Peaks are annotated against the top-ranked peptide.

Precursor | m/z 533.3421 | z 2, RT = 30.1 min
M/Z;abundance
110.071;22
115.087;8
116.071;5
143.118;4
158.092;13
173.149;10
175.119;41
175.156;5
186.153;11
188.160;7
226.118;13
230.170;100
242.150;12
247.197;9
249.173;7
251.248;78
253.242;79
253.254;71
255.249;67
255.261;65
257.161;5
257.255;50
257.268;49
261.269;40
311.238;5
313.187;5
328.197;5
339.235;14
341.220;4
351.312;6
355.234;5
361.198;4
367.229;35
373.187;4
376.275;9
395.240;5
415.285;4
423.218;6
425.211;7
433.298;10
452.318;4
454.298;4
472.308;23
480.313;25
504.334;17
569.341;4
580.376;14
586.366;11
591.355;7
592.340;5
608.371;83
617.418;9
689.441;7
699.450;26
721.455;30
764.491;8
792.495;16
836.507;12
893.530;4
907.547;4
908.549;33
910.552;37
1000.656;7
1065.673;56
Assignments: y1 175.119, y5 586.366, y6 699.450, b1 367.229, b2 480.313, b3 608.371, b4 721.455, b5 792.495, y1-NH3 158.092, y2-NH3 257.161, y3-NH3 328.197, y5-NH3 569.341, a1 339.235, a2 452.318, a3 580.376, precursor 1065.673, int. QLA 313.187, int. IQL 355.234, immonium H 110.071, cleaved tag 230.170
Leading candidate: [TMT6plex]-HIQLAVR [0.99]
Calculated mass: 1064.6658 Da | Precursor mass error: +3.7 ppm | Explained intensity: 38% | Backbone bonds with an ion: 6 of 6 | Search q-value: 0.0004 | Order taken from the database: none

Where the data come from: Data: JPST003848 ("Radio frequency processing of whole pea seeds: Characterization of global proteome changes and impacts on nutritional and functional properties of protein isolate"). The sample was sourced from Lathyrus oleraceus subsp. oleraceus. Peptides were generated by digestion with trypsin. Spectra from Q Exactive.